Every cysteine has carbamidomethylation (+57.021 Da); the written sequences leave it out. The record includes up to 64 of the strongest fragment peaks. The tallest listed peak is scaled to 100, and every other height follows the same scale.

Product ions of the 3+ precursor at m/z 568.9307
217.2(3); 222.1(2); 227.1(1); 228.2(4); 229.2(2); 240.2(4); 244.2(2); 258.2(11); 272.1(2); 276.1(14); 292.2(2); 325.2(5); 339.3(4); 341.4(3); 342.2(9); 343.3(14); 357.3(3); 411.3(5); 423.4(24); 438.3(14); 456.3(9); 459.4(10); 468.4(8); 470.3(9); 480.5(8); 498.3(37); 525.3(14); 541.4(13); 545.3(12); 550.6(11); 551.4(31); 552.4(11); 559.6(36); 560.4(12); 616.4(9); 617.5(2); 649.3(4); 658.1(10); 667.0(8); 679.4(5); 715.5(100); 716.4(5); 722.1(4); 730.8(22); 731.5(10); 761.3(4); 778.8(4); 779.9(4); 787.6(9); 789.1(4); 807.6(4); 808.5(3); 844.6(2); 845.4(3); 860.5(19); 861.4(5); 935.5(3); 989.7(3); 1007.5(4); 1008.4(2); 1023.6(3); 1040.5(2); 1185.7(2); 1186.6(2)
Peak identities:
* 217.2 = a(2)
* 258.2 = y(2)-H2O
* 276.1 = y(2)
* 423.4 = y(6)^2+
* 545.3 = y(8)^2+
* 616.4 = b(5)
* 617.5 = b(5) isotope
* 658.1 = b(10)^2+ or y(10)-H2O^2+
* 667.0 = y(10)^2+
* 715.5 = b(11)^2+
* 730.8 = y(11)^2+
* 779.9 = b(12)^2+
* 787.6 = y(12)^2+
* 845.4 = y(6)
* 860.5 = b(7)
* 861.4 = b(7) isotope
* 1023.6 = b(8)
Best match: MLKQDEDYKYDEK
Confidence: 0.99
Other contenders: n/a
Molecular formula: C74H113N17O27S
Matched intensity: 42%
Bonds covered: 8 of 12
Observed mass: 1703.770 Da

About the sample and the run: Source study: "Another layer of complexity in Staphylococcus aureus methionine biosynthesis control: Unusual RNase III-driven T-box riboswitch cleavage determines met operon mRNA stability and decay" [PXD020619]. Sampled organism(s): Staphylococcus aureus subsp. aureus str. Newman. Recorded for this sample: strain: Newman; material: cells; medium: chemically defined medium without methionine; treatment: methionine addition after methionine deprivation; dose: 10 mM methionine. enzyme=trypsin. Fragment m/z values are accurate only to about 0.5.